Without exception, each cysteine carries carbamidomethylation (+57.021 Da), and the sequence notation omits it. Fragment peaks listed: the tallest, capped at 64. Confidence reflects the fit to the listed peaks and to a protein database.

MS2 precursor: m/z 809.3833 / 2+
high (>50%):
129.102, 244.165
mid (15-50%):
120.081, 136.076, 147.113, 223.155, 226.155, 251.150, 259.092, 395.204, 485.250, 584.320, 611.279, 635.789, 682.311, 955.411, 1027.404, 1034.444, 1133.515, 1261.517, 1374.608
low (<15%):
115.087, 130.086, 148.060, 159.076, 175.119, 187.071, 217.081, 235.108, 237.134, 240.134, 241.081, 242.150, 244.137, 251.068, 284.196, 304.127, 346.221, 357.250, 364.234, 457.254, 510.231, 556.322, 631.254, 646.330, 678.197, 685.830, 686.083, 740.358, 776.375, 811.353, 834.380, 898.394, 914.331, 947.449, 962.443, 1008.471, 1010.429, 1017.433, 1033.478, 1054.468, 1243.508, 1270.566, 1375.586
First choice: YAIHVTCGDEDIPK
Match confidence: very strong, 99%
Not ruled out: -
Modifications: only the fixed ones
Formula: C70H108N18O24S
Calculated mass: 1616.7505 Da
Precursor mass error: +1.0 ppm
Bond coverage: 7 of 13
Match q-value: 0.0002
Order not shown by the fragments: Y1-A2, T6-D11
Ions assigned:
m/z 129.102: y1-H2O
m/z 130.086: y1-NH3
m/z 136.076: Y immonium
m/z 147.113: y1
m/z 226.155: y2-H2O
m/z 235.108: b2
m/z 244.165: y2
m/z 357.250: y3
m/z 457.254: a4
m/z 485.250: b4
m/z 556.322: a5
m/z 584.320: b5
m/z 631.254: b11^2
m/z 635.789: y11^2
m/z 1034.444: y9
m/z 1133.515: y10
m/z 1243.508: b11-H2O
m/z 1261.517: b11
m/z 1270.566: y11
m/z 1374.608: b12

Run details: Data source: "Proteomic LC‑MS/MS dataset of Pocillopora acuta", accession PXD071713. Source organism: Pocillopora acuta. Conditions of this sample: material: whole larvae (pool of 10); time: stage 4 settler. Digestion was done with trypsin. Data were collected with HCD fragmentation on Q Exactive HF.